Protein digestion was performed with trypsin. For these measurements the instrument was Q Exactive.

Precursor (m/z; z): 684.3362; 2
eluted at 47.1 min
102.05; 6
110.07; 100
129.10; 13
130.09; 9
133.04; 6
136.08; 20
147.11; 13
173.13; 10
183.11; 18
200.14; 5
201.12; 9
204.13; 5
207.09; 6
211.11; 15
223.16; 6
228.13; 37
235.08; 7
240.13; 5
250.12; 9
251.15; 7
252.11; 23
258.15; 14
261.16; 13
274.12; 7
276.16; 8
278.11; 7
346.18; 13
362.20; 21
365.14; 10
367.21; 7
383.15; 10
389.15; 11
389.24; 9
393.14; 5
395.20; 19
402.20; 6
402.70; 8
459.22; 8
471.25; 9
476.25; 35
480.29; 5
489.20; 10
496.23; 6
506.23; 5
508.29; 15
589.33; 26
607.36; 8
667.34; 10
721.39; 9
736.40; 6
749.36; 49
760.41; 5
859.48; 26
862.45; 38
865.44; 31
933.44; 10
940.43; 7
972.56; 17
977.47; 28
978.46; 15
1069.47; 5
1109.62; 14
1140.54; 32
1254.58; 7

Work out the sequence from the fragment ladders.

The uncharged mass of the precursor at m/z 684.3362 (2+) is 1366.658 Da.

We read the y series from the C-terminus, starting from water plus a proton (19.018):
y1 147.11: +128.09 = K
y2 204.13: +57.02 = G
y3 261.16: +57.03 = G
y4 362.20: +101.04 = T
y5 476.25: +114.05 = N
y6 589.33: +113.08 = L/I
y7 749.36: +160.03 = C(+57.02)
y8 862.45: +113.09 = L/I
y9 977.47: +115.02 = D
y10 1140.54: +163.07 = Y
y11 1254.58: +114.04 = N
From the final y ion to the full peptide (MH+): 113.09 = L/I

b series, read from the N-terminus, starting from a proton (1.007):
b2 228.13: +227.12 = a mass that would fit A + R, or L/I + N, or Q + V
b4 506.23: +278.10 = a mass that would fit D + Y, or F + M

Matched peptide: LNYDLC(cam)INTGGK. Calculated mass: 1366.655 Da. The masses do not tell L from I, so that choice is not read from the ladders.

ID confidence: 0.99
Assignments:
749.36  y7+
862.45  y8+
228.13  b2+
476.25  y5+
1140.54  y10+
977.47  y9+
589.33  y6+
362.20  y4+
136.08  imm. Y
211.11  b2-NH3+
129.10  y1-H2O+
147.11  y1+
261.16  y3+
389.15  int(DLC(cam))
489.20  b4-NH3+
130.09  y1-NH3+
250.12  int(NY-CO)
459.22  y5-NH3+
1254.58  y11+
278.11  int(NY)
274.12  int(LC(cam))
133.04  imm. C(cam)
506.23  b4+
393.14  int(NYD)
200.14  a2+
204.13  y2+
Apparently also in the isolation window: ASVHIVEEIIEK (2+), giving b3+ 258.15, y2+ 276.16, y3+ 389.24, b4+ 395.20, b5+ 508.29, b6+ 607.36, b7+ 736.40, y6+ 760.41, y7+ 859.48, b8+ 865.44, y8+ 972.56, y9+ 1109.62